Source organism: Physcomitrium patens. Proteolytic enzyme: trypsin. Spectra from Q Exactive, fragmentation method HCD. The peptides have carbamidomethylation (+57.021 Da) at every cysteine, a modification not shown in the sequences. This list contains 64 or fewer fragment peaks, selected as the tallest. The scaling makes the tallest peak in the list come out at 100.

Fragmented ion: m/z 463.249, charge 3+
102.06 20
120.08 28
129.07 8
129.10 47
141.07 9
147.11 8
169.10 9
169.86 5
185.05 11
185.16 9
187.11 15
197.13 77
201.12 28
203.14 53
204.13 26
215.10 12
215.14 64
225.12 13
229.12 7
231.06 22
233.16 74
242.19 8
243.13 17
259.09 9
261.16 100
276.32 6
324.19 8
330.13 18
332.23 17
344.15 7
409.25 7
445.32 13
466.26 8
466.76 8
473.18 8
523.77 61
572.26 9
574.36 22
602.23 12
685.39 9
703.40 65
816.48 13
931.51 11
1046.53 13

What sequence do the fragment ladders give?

The precursor at m/z 463.249, charge 3+, has a neutral mass of 1386.725 Da.

The y ladder begins at 19.018 (water plus a proton) and is read from the C-terminus:
y1 147.11: +128.09 = K
y2 204.13: +57.02 = G
y3 332.23: +128.10 = K
y4 445.32: +113.09 = L/I
y5 574.36: +129.04 = E
y6 703.40: +129.04 = E
y7 816.48: +113.08 = L/I
y8 931.51: +115.03 = D
y9 1046.53: +115.02 = D
MH+ - last y ion: 341.20 = an open gap

The b ions, taken from the N-terminus, build up from a proton (1.007):
b2 243.13: +242.12 = a gap (could be E + L/I, or K + N, in either order)
b? 572.26: +329.13 = an open gap

Given the precursor mass, the b ion at 243.13 and the y ion at 1046.53 break bonds that are 99.08 apart: V

That gives {242.12}VDDLEELKGK; these steps do not settle the rest. L is written for L/I.

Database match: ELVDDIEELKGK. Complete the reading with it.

EL accounts for the 242.12 gap (calc. 242.127).
The whole peptide comes to 1386.724 Da, against 1386.725 measured.

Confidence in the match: 99%
Fragment matches: a1 102.06; y1-18 129.10; y1 147.11; y2-17 187.11; int(DI-28) 201.12; y2 204.13; int(VD) 215.10; a2 215.14; b2-18 225.12; int(DI) 229.12; int(DD) 231.06; int(LK) 242.19; b2 243.13; int(EE) 259.09; b3-18 324.19; int(VDD) 330.13; y3 332.23; int(DDI) 344.15; y4 445.32; y8^2 466.26; y8^2+i 466.76; int(DDIE) 473.18; y9^2 523.77; b5 572.26; y5 574.36; y6-18 685.39; y6 703.40; y7 816.48; y8 931.51; y9 1046.53